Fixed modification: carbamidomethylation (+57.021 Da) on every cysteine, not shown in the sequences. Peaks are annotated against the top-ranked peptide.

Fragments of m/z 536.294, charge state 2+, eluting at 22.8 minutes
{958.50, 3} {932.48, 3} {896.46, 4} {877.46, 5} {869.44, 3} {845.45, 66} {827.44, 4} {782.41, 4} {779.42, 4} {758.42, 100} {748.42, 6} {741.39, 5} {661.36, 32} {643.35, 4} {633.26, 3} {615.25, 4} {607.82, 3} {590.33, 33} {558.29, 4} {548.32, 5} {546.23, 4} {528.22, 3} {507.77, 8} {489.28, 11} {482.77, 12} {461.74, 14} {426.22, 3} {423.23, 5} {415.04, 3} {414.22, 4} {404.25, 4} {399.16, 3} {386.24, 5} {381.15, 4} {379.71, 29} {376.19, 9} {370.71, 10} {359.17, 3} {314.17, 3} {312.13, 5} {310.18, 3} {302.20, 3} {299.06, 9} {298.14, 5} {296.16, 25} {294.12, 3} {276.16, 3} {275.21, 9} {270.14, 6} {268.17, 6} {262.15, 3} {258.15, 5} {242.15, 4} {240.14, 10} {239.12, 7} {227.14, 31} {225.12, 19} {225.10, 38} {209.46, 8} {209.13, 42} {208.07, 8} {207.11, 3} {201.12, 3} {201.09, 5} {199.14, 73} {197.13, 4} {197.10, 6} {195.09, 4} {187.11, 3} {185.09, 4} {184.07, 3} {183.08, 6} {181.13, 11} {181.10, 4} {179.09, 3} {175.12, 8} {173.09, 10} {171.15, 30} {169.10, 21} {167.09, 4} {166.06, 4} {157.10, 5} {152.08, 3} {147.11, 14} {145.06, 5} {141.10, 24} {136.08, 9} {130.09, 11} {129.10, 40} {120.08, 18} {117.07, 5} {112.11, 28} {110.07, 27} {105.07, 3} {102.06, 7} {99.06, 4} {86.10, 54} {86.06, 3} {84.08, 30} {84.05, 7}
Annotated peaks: y1 = 175.12, y2 = 262.15, y3 = 376.19, y4 = 489.28, y5 = 590.33, y6 = 661.36, y7 = 758.42, y7(2+) = 379.71, y8 = 845.45, y8(2+) = 423.23, y9 = 932.48, b2 = 227.14, b3 = 314.17, y3-NH3 = 359.17, y6-H2O = 643.35, y7-NH3 = 741.39, y7-H2O(2+) = 370.71, y8-H2O = 827.44, y8-H2O(2+) = 414.22, b2-H2O = 209.13, b3-H2O = 296.16, a1 = 112.11, a2 = 199.14, int. PA-CO = 141.10, int. SP-CO = 157.10, int. PA = 169.10, int. AT = 173.09, int. SP = 185.09, int. PAT = 270.14, immonium L/I = 86.10
Top hit: [+26.0157]-LSSPATLNSR - 80%
Observed mass: 1070.573 Da

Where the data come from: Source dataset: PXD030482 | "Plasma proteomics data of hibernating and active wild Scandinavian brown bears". The specimen is from Ursus arctos arctos. Plasma proteomics of wild subadult Scandinavian brown bears sampled during hibernation (winter) and in the active state (summer). Paired winter and summer samples from the same bears allow identification of proteins linked to hibernation physiology. Experimental condition: material: blood plasma (EDTA); extract: 50K MWCO filter permeate. Enzyme: trypsin. Fragmentation by HCD; spectra measured on Q Exactive HF.